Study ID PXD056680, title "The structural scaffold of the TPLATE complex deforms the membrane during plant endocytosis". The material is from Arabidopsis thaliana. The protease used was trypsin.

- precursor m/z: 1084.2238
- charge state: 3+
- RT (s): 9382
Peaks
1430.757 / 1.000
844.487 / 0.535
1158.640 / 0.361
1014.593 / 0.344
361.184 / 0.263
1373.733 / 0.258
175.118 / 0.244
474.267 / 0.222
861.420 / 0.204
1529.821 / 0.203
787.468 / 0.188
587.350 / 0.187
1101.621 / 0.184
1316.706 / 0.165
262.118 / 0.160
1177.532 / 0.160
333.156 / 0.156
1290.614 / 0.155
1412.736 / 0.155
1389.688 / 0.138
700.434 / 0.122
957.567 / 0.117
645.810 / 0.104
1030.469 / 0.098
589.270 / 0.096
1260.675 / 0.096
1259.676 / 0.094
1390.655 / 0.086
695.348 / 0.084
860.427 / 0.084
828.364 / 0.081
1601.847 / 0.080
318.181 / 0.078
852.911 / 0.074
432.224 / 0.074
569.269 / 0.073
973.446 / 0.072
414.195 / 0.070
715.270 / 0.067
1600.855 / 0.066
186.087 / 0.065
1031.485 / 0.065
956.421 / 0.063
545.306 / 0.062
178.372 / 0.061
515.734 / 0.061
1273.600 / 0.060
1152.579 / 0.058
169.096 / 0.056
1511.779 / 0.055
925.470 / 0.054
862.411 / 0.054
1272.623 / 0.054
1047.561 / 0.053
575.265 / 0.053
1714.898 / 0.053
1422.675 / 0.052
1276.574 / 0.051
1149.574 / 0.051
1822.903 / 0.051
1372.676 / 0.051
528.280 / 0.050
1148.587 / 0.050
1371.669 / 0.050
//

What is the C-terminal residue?
Arginine, written R.

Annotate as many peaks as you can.
175.118: y1
361.184: y2
474.267: y3
587.350: y4
700.434: y5
787.468: y6
844.487: y7
957.567: y8
1014.593: y9
1101.621: y10
1158.640: y11
1259.676: y12
1316.706: y13
1373.733: y14
1430.757: y15
1529.821: y16
1600.855: y17
1714.898: y18
414.195: b4
973.446: b9
1030.469: b10
1177.532: b11
1290.614: b12
1389.688: b13
1412.736: y15-H2O
715.270: b7-NH3
828.364: b8-NH3
956.421: b9-NH3
1272.623: b12-H2O
1273.600: b12-NH3
1371.669: b13-H2O
1372.676: b13-NH3
186.087: internal QG
262.118: internal FN
318.181: internal GFL
333.156: internal QGF
432.224: internal VFNA
1260.675: y12 M+1
1601.847: y17 M+1

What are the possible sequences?
LADNC[+57.0215]TGLQGFLVFNAVGGGTGSGLGSLLLE[+57.0215]R (confidence 90%)

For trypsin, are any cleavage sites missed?
Missed cleavages: none.

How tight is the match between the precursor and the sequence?
The expected m/z is 1084.2223, making the error +1.3 ppm.